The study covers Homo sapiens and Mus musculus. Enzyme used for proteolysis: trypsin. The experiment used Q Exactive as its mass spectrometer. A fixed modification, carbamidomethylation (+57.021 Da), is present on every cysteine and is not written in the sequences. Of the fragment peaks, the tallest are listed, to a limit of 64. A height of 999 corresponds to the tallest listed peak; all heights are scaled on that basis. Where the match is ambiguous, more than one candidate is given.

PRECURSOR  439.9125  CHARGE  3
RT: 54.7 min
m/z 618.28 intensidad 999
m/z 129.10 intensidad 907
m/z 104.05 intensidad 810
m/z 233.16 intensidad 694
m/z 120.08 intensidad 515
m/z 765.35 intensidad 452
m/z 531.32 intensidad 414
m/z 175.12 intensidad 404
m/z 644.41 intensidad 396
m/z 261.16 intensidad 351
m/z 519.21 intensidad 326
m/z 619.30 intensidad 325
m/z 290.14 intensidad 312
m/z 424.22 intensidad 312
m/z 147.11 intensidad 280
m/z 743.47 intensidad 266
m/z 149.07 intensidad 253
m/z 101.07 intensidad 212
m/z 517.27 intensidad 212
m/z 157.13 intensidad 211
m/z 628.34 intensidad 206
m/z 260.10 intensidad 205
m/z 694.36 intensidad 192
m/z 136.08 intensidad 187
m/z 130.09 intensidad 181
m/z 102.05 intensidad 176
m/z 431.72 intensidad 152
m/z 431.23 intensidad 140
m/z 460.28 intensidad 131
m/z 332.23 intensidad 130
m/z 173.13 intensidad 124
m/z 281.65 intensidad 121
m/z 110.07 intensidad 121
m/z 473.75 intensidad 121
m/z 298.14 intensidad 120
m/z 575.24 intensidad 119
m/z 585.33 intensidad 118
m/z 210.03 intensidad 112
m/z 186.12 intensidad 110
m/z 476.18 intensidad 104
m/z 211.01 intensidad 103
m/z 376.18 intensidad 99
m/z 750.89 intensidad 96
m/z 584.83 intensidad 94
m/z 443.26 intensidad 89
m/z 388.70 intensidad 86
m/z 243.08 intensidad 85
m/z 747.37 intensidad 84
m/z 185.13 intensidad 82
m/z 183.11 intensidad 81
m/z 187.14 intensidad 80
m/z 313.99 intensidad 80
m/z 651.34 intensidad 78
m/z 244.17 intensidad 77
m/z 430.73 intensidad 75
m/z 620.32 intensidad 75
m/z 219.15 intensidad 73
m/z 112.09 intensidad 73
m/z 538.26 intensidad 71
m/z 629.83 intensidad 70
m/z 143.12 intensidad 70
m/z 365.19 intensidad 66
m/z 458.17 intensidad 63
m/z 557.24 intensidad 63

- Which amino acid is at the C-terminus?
  That is lysine (K).

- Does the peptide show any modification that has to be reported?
  The answer is no.

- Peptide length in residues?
  Its length is 12 residues.

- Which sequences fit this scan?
  * MQDTVVLAQGKK [high, 99%]

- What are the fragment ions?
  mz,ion
101.07,immonium Q
104.05,immonium M
129.10,y1-H2O
130.09,y1-NH3
147.11,y1
243.08,b2-NH3
260.10,b2
332.23,y3
443.26,y4-NH3
458.17,b4-H2O
460.28,y4
476.18,b4
531.32,y5
557.24,b5-H2O
584.83,y11-H2O^2
585.33,y11-NH3^2
644.41,y6
743.47,y7

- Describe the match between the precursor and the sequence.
  The theoretical m/z is 439.9114, which gives an error of +2.6 ppm.

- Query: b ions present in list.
  b2 and b4.

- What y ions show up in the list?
  y1, y3, y4, y5, y6 and y7.

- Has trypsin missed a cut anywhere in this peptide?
  Cleavage did not occur after K11; the total is 1.